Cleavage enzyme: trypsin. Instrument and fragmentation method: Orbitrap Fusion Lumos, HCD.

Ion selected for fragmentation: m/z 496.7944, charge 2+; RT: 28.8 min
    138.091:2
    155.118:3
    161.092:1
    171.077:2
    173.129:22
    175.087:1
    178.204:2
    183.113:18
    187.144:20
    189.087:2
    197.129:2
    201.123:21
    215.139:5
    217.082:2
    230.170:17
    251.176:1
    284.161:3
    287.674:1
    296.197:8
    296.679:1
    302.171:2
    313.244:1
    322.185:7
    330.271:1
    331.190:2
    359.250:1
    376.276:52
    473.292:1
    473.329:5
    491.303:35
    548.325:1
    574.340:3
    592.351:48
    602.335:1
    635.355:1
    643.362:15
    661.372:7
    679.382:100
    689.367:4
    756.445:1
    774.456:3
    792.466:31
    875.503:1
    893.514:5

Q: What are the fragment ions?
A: 376.276 [y1+ +K(+229.16)], 491.303 [y2+ +D], 592.351 [y3+ +T], 679.382 [y4+ +S], 792.466 [y5+ +L], 893.514 [y6+ +T], 201.123 [b2+ +VT], 359.250 [y1-NH3+], 473.292 [y2-H2O+], 574.340 [y3-H2O+], 661.372 [y4-H2O+], 331.190 [y4-H2O++], 774.456 [y5-H2O+], 875.503 [y6-H2O+], 183.113 [b2-H2O+], 296.197 [b3-H2O+], 173.129 [a2+], 161.092 [int ST-CO], 171.077 [int ST-H2O], 187.144 [int TL-CO], 189.087 [int ST], 197.129 [int TL-H2O], 215.139 [int TL], 217.082 [int TD], 284.161 [int TLS-H2O], 302.171 [int TLS], 230.170 [intact tag]

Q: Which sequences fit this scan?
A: VTLSTDK(+229.16)
Match confidence: 99%
Alternatives: none in contention